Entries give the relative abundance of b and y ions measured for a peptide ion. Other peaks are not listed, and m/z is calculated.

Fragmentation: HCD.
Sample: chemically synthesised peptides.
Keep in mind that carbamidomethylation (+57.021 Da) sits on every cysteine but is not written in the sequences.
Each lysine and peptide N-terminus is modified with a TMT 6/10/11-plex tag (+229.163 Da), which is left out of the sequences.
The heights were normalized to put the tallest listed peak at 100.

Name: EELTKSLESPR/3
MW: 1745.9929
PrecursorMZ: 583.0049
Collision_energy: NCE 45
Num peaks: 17
175.119 66 y_1
272.172 43 y_2
359.213 100 b_1
488.255 88 b_2
523.314 4 y_7(2+)
530.326 37 b_5(2+)
573.838 60 y_8(2+)
601.339 46 b_3
630.384 29 b_7(2+)
688.362 24 y_6
694.906 29 b_8(2+)
702.387 27 b_4
738.422 3 b_9(2+)
786.948 8 b_10(2+)
1045.620 4 y_7
1146.677 6 b_6
1259.752 2 y_9

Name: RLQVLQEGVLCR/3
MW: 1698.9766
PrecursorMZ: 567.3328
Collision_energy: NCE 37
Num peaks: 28
175.119 59 y_1
193.639 10 b_1(2+)
250.181 5 b_2(2+)
314.211 38 b_3(2+)
335.150 16 y_2
363.745 27 b_4(2+)
386.271 4 b_1
420.287 39 b_5(2+)
448.234 30 y_3
484.316 64 b_6(2+)
499.355 18 b_2
547.302 14 y_4
548.837 40 b_7(2+)
577.348 100 b_8(2+)
604.324 94 y_5
626.882 57 b_9(2+)
683.424 21 b_10(2+)
726.482 19 b_4
733.366 85 y_6
839.566 15 b_5
861.425 73 y_7
967.625 5 b_6
974.509 37 y_8
1073.577 8 y_9
1096.668 3 b_7
1153.689 14 b_8
1201.636 3 y_10
1252.757 8 b_9

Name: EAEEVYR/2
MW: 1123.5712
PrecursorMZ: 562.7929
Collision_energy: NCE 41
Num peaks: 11
175.119 62 y_1
338.182 7 y_2
359.213 20 b_1
430.250 13 b_2
437.251 20 y_3
559.292 42 b_3
566.293 17 y_4
688.335 100 b_4
695.336 5 y_5
766.373 26 y_6
787.404 28 b_5

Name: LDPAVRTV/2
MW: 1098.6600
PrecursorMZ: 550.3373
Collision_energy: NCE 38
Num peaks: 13
118.086 1 y_1
219.134 6 y_2
343.254 10 b_1
375.235 3 y_3
441.274 10 b_6(2+)
458.281 100 b_2
474.303 1 y_4
491.798 2 b_7(2+)
555.334 4 b_3
626.371 22 b_4
642.393 99 y_6
725.440 8 b_5
757.420 3 y_7

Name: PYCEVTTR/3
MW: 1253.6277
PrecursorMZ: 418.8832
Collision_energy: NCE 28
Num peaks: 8
175.119 19 y_1
276.167 8 y_2
377.214 66 y_3
383.182 40 y_6(2+)
476.283 100 y_4
490.286 81 b_2
605.325 68 y_5
765.356 80 y_6

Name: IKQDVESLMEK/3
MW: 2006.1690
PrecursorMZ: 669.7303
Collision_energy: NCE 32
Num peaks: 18
343.254 6 b_1
350.760 6 b_2(2+)
376.276 19 y_1
414.789 6 b_3(2+)
472.302 100 b_4(2+)
505.318 22 y_2
521.837 17 b_5(2+)
586.358 42 b_6(2+)
629.874 28 b_7(2+)
636.359 31 y_3
686.416 22 b_8(2+)
749.443 6 y_4
751.936 14 b_9(2+)
816.458 14 b_10(2+)
832.968 8 y_10(2+)
836.475 17 y_5
965.518 11 y_6
1064.586 28 y_7

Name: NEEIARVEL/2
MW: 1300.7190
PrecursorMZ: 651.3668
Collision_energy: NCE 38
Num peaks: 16
132.102 12 y_1
261.145 4 y_2
344.213 92 b_1
360.213 4 y_3
471.764 88 b_6(2+)
473.256 48 b_2
516.314 8 y_4
521.298 12 b_7(2+)
585.819 80 b_8(2+)
587.351 24 y_5
602.298 100 b_3
700.435 24 y_6
715.382 68 b_4
786.419 28 b_5
829.478 20 y_7
958.520 24 y_8

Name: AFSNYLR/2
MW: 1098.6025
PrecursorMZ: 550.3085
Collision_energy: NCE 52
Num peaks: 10
175.119 100 y_1
288.203 9 y_2
301.207 90 b_1
448.276 60 b_2
451.266 5 y_3
535.308 47 b_3
565.309 2 y_4
649.351 33 b_4
652.341 3 y_5
799.410 2 y_6

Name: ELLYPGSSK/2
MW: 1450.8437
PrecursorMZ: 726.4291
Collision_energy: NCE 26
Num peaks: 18
352.711 2 y_5(2+)
359.213 16 b_1
376.276 4 y_1
434.242 2 y_6(2+)
463.308 3 y_2
472.297 20 b_2
550.340 3 y_3
585.381 43 b_3
607.361 5 y_4
704.414 100 y_5
748.444 69 b_4
845.497 1 b_5
867.477 33 y_6
902.518 1 b_6
980.561 13 y_7
989.551 2 b_7
1076.583 1 b_8
1093.646 9 y_8

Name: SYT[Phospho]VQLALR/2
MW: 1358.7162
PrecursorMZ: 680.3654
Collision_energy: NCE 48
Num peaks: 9
175.119 100 y_1
288.203 11 y_2
317.202 46 b_1
359.240 12 y_3
472.324 8 y_4
480.266 22 b_2
600.383 6 y_5
699.451 9 y_6
888.407 1 b_5